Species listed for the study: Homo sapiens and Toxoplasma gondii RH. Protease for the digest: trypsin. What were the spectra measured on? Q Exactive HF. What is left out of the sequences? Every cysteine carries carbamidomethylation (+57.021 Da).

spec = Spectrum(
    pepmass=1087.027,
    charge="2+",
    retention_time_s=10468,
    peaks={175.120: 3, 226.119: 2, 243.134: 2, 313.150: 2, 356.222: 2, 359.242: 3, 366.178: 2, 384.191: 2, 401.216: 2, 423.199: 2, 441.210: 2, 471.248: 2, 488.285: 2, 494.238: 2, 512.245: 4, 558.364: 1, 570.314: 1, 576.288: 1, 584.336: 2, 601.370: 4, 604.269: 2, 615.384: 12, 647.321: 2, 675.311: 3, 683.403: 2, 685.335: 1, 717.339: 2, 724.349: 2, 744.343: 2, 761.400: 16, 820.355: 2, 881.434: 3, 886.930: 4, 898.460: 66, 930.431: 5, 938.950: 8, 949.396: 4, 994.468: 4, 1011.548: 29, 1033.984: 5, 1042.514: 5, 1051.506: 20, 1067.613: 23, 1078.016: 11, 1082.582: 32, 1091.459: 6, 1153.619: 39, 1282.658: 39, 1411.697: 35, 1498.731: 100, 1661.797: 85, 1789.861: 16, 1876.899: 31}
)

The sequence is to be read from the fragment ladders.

Precursor m/z 1087.027 at 2+ works out to 2172.039 Da neutral mass.

y ions: C-terminus first, starting mass water plus a proton (19.018):
y1 175.120: +156.102 = R
y3 359.242: +184.122 = a gap that fits A + L/I (order open)
y4 488.285: +129.043 = E
y5 601.370: +113.085 = L/I
y6 761.400: +160.030 = C(+57.02)
y7 898.460: +137.060 = H
y8 1011.548: +113.088 = L/I
y9 1082.582: +71.034 = A
y10 1153.619: +71.037 = A
y11 1282.658: +129.039 = E
y12 1411.697: +129.039 = E
y13 1498.731: +87.034 = S
y14 1661.797: +163.066 = Y
y15 1789.861: +128.064 = Q
y16 1876.899: +87.038 = S
The whole peptide (MH+) lies 296.15 above the last y ion, matching a stretch that the mass alone does not identify

In the b series, reading runs from the N-terminus and begins at a proton (1.007):
b 384.191: +383.184 = a stretch that the mass alone does not identify
b 512.245: +128.054 = Q
b 675.311: +163.066 = Y
b 1091.459: +416.148 = a stretch that the mass alone does not identify

So far the sequence reads [gap 296.15]SQYSEEAALHCLE[gap 184.122]R, with masses in place of the unread parts. Leu and Ile weigh the same, so both are written L.

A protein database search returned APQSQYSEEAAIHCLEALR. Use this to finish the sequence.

APQ weighs 296.148, for the gap of 296.15.
AL weighs 184.121, for the gap of 184.122.
The peptide's calculated mass is 2172.027 Da.

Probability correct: 0.99
Fragment ions: {"1498.731": "y(13)", "1661.797": "y(14)", "898.460": "y(7)", "1153.619": "y(10)", "1282.658": "y(11)", "1411.697": "y(12)", "1082.582": "y(9)", "1876.899": "y(16)", "1011.548": "y(8)", "1051.506": "y(18)(2+)", "1789.861": "y(15)", "761.400": "y(6)", "1078.016": "precursor-H2O(2+)", "938.950": "y(16)(2+)", "1091.459": "b(10)", "1042.514": "y(18)-H2O(2+)", "930.431": "y(16)-NH3(2+)", "512.245": "b(5)", "886.930": "y(15)-NH3(2+)", "601.370": "y(5)", "994.468": "y(17)-NH3(2+)", "675.311": "b(6)", "881.434": "y(7)-NH3", "175.120": "y(1)", "359.242": "y(3)", "744.343": "b(7)-H2O", "441.210": "internal-PQSQ", "226.119": "internal-PQ", "313.150": "internal-PQS", "494.238": "b(5)-H2O", "488.285": "y(4)", "647.321": "a(6)", "584.336": "y(5)-NH3", "384.191": "b(4)", "243.134": "internal-LE", "366.178": "b(4)-H2O"}